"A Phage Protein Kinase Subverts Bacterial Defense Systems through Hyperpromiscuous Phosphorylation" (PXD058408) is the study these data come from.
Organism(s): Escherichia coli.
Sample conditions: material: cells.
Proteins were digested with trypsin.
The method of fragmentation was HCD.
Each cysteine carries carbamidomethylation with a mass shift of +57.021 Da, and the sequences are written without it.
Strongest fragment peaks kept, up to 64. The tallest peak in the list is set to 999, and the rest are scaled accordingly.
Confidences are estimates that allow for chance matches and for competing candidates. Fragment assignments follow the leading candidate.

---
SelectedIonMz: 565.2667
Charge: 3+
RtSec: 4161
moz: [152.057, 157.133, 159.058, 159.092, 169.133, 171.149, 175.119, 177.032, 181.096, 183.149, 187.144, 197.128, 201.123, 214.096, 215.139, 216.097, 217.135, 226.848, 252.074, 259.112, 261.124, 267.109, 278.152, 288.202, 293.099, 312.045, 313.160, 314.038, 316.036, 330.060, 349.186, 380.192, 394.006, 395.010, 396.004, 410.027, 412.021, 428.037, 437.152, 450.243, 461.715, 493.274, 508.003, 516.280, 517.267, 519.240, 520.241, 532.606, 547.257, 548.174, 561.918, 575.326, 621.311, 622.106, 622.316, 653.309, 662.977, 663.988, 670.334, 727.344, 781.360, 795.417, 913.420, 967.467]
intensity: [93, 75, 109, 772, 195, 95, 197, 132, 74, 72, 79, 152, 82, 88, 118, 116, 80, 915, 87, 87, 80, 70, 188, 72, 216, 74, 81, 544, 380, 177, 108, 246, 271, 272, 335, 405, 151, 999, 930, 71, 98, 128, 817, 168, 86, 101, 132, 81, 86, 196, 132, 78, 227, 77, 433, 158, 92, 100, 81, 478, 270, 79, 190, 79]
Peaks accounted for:
278.152  y2
349.186  y3
450.243  y4
727.344  y6
913.420  y7
380.192  b3
493.274  b4
653.309  b5
781.360  b6
261.124  y2-NH3
547.257  y5-NH3
215.139  a2
159.092  imm(W)
Proposed peptide: LEHICQWYNTAMK [99%]
Mods: only the fixed ones | Mass error: +1.8 ppm | Matched intensity: 21% | Cleavages seen: 8 of 12 | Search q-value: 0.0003 | Protein: Putative N-acetylmannosamine-6-phosphate 2-epimerase (nanE, Q8X9G9) | Organism: Escherichia coli